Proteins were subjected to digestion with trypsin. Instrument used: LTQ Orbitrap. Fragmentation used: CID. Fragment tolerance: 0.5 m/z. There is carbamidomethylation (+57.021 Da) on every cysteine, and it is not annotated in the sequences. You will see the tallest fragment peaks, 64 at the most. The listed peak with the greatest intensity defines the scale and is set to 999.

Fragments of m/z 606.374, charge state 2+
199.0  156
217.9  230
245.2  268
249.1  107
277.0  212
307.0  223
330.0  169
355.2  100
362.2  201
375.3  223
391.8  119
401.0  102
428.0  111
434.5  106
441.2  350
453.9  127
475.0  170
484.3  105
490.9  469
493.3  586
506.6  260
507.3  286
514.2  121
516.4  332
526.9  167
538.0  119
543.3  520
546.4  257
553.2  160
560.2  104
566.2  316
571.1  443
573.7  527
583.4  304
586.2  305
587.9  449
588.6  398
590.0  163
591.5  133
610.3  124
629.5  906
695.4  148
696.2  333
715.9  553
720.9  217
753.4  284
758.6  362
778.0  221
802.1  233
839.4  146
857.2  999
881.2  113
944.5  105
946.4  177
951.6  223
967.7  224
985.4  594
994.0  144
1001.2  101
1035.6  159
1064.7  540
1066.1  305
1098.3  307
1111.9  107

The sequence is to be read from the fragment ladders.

The 2+ precursor ion, m/z 606.374, has neutral mass 1210.733 Da.

y fragments, read from the C-terminus, starting with one water and one proton (19.018):
y2 217.9: +198.9 = a gap consistent with A + K/Q
y? 516.4: +298.5 = a gap, left open
y? 629.5: +113.1 = L/I
y? 758.6: +129.1 = E
y? 985.4: +226.8 = a gap consistent with A + R, or K/Q + V, or L/I + N
From the last y ion up to MH+: 226.3 = a gap consistent with E + P, or L/I + L/I

Series: b; read from: N-terminus; start: a proton (1.007):
b? 355.2: +354.2 = a gap, left open
b? 583.4: +228.2 = a gap consistent with D + L/I, or E + V, or M + P, or N + N
b? 753.4: +170.0 = a gap consistent with A + V, or G + L/I

From b 355.2, y 985.4 and the neutral mass: 127.9 = K/Q
From b 355.2, y 758.6 and the neutral mass: 98.9 = V
From b 753.4, y 516.4 and the neutral mass: 57.1 = G
From b 753.4, y 217.9 and the neutral mass: 241.4 = a gap consistent with K/Q + L/I

So far the sequence reads (226.3 Da)(K/Q)VELG(241.4 Da)(198.9 Da), with masses in place of the unread parts. L = Leu or Ile.

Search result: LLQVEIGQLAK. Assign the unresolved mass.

226.3 = LL (calculated 226.168)
241.4 = QL (calculated 241.143)
198.9 = AK (calculated 199.132)
Total: 1210.729 Da calculated, 1210.733 Da from the precursor.

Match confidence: firm
Assigned peaks: 629.5 y(6) | 985.4 y(9) | 493.3 y(9) 2+ | 758.6 y(7) | 441.2 y(4)-H2O | 516.4 y(5) | 583.4 b(5) | 753.4 b(7) | 217.9 y(2) | 199.0 a(2) | 355.2 b(3)